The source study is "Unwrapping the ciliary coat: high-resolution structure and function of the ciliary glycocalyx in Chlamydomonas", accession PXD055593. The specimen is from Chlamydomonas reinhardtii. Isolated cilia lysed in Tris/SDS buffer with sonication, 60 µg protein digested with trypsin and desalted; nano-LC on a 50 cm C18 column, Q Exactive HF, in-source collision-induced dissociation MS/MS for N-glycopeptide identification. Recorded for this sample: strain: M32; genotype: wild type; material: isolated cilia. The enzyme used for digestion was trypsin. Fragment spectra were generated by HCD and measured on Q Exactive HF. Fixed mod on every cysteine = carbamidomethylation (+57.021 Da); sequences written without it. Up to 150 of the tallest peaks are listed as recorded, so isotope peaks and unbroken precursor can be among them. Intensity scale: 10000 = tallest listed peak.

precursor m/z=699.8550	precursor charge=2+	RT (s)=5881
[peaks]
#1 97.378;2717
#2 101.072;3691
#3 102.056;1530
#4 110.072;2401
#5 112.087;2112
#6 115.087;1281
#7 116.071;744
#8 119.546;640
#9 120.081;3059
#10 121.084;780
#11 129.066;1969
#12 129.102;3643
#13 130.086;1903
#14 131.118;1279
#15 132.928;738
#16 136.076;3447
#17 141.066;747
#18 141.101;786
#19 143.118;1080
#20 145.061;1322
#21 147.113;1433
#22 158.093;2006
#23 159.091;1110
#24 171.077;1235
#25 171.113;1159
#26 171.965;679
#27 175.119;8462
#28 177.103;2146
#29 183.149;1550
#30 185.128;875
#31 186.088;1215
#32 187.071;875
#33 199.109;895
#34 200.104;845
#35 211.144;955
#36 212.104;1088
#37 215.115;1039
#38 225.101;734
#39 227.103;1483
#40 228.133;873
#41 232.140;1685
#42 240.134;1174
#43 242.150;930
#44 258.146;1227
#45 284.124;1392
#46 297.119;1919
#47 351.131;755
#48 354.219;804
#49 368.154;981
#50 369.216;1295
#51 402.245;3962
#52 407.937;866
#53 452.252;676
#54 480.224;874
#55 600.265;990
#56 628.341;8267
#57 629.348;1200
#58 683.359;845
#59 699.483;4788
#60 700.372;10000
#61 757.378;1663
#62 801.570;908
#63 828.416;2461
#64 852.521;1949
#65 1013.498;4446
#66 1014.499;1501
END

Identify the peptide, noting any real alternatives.
SGLQGQAEPEGLGR
Confidence in the match: 0.99

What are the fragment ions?
101.07 is imm(Q); 102.06 is imm(E); 112.09 is imm(R-NH3); 145.06 is b2; 158.09 is y1-NH3; 175.12 is y1; 215.12 is y2-NH3; 228.13 is internal-GLG; 232.14 is y2; 240.13 is b3-H2O; 258.15 is b3; 284.12 is internal-PEG; 402.25 is y4; 628.34 is y6; 629.35 is y6 isotope; 757.38 is y7; 828.42 is y8; 1013.50 is y10; 1014.50 is y10 isotope

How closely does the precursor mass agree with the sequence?
We calculate m/z 699.8522, so the error is +4.0 ppm.